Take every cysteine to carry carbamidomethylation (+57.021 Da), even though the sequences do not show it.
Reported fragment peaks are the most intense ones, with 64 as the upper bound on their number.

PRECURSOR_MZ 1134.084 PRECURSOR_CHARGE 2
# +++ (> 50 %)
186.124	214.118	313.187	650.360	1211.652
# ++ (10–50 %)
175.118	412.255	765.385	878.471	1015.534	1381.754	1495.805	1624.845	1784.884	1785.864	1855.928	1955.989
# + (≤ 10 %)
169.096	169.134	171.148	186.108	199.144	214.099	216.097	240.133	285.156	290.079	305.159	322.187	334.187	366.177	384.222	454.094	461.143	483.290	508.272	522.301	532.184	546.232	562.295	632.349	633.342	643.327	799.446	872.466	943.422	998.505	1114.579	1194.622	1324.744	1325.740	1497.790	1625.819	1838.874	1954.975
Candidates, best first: {"NVVVACENGLPVHLDQSIFR": "99%"}
Modified residues: only the fixed ones
Molecular formula: C99H159N29O30S
Calculated mass: 2266.1528 Da
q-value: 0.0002
Protein match: Angiogenin (ANG, P03950)
Residues: 126-145
Organism: Homo sapiens
Precursor neutral mass: 2266.153 Da
Order taken from the database: N1-V2, S17-I18
Assignments: 171.148 -> int. VV-CO, 175.118 -> y1, 186.124 -> a2, 199.144 -> int. VV, 214.118 -> b2, 216.097 -> int. QS, 285.156 -> int. NGL, 290.079 -> int. CE, 305.159 -> y2-NH3, 313.187 -> b3, 322.187 -> y2, 334.187 -> int. PVH, 366.177 -> int. HLD, 412.255 -> b4, 461.143 -> int. CENG, 483.290 -> b5, 522.301 -> y4, 562.295 -> int. PVHLD, 632.349 -> y5-H2O, 633.342 -> y5-NH3, 643.327 -> b6, 650.360 -> y5, 765.385 -> y6, 878.471 -> y7, 943.422 -> b9, 998.505 -> y8-NH3, 1015.534 -> y8, 1114.579 -> y9, 1194.622 -> y10-NH3, 1211.652 -> y10, 1324.744 -> y11, 1325.740 -> y11 isotope, 1381.754 -> y12, 1495.805 -> y13, 1624.845 -> y14, 1784.884 -> y15, 1838.874 -> y16-NH3, 1855.928 -> y16, 1954.975 -> y17, 1955.989 -> y17 isotope

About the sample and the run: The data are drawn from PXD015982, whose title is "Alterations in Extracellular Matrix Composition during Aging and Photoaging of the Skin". The origin of the sample is Homo sapiens. Experimental condition: material: skin, forearm (sun-exposed); extract: cellular fraction (NaCl/CHAPS). Digestion was done with trypsin. MS used: LTQ Orbitrap Velos.